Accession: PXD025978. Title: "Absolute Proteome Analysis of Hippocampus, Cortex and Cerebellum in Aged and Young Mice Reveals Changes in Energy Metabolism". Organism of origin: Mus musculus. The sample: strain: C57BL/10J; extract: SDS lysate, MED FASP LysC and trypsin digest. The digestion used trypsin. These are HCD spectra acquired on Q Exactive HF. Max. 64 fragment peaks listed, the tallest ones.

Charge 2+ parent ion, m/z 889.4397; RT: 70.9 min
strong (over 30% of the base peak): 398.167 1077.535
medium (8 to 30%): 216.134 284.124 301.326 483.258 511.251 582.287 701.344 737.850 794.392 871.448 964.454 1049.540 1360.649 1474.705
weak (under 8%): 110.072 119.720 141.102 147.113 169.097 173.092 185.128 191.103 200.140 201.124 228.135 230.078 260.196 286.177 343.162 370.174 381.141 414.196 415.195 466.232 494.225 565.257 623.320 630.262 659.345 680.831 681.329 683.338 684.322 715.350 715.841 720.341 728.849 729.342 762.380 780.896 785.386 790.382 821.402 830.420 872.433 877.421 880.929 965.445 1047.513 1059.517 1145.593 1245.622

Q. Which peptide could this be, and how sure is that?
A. SSSQLRMSSLPADNLAT, 99%

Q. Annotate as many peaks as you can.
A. 1077.54 [b10], 398.17 [internal-PADN], 511.25 [internal-PADNL], 1049.54 [a10], 701.34 [y7], 284.12 [internal-PAD], 794.39 [b15(2+)], 964.45 [b9], 582.29 [internal-PADNLA], 1360.65 [b13], 1474.71 [b14], 737.85 [b14(2+)], 877.42 [b8], 173.09 [y2-H2O], 1245.62 [b12], 169.10 [internal-PA], 729.34 [b14-NH3(2+)], 821.40 [b16-NH3(2+)], 790.38 [b7], 228.14 [internal-NL], 684.32 [y7-NH3], 659.35 [b6], 728.85 [b14-H2O(2+)], 1059.52 [b10-H2O], 343.16 [internal-DNL], 880.93 [prec-NH3(2+)], 681.33 [b13(2+) 13C], 230.08 [internal-DN], 680.83 [b13(2+)], 785.39 [b15-H2O(2+)], 200.14 [internal-NL-CO], 141.10 [internal-PA-CO], 286.18 [y3-H2O], 623.32 [b12(2+)], 201.12 [internal-SL], 683.34 [y7-H2O], 185.13 [internal-LA], 191.10 [y2], 414.20 [internal-ADNL]